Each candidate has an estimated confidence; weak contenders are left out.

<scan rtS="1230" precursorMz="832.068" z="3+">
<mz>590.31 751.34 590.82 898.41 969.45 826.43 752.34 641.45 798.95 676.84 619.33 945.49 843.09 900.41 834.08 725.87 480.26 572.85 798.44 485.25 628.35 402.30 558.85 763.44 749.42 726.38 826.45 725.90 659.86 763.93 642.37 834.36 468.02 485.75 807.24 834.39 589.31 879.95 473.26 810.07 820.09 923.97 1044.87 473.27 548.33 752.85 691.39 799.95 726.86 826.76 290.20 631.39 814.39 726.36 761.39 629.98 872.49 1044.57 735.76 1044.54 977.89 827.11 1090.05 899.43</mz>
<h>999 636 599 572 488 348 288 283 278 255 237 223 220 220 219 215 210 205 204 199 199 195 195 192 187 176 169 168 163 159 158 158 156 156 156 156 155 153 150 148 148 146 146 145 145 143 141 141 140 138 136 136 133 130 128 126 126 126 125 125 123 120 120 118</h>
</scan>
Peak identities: 751.34: y(6), 898.41: y(7), 969.45: y(8), 590.31: y(10)^2+, 725.87: y(13)^2+, 1090.05: y(19)^2+, 945.49: b(8), 473.26: b(8)^2+, 1044.57: b(9), 629.98: b(11)^2+, 763.44: b(14)^2+, 798.95: b(15)^2+, 872.49: b(16)^2+, 798.44: b(7)-H2O or y(21)^3+, 826.43: prec-H2O^3+, 752.34: y(6) isotope, 899.43: y(7) isotope
Top candidate: TLTEGKWEVVN(deam)GPLAFDSMENR
Confidence: 0.80
Runners-up: -
Precursor neutral mass: 2493.182 Da

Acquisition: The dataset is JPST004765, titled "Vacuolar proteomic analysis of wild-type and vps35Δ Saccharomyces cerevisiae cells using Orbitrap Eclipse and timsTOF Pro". Source species: Saccharomyces cerevisiae. Label-free proteomics of vacuoles isolated from wild-type and vps35Δ (retromer-deficient) Saccharomyces cerevisiae BY4741 cells harvested at stationary phase. The aim is to identify retromer cargoes that accumulate on vacuoles when retromer fails and that promote vacuolar membrane curvature linked to lipid droplet degradation. Recorded for this sample: strain: BY4741; material: isolated vacuoles; genotype: vps35 deletion; time: stationary phase. Proteins were digested with trypsin. Fragment m/z values are accurate only to about 0.5.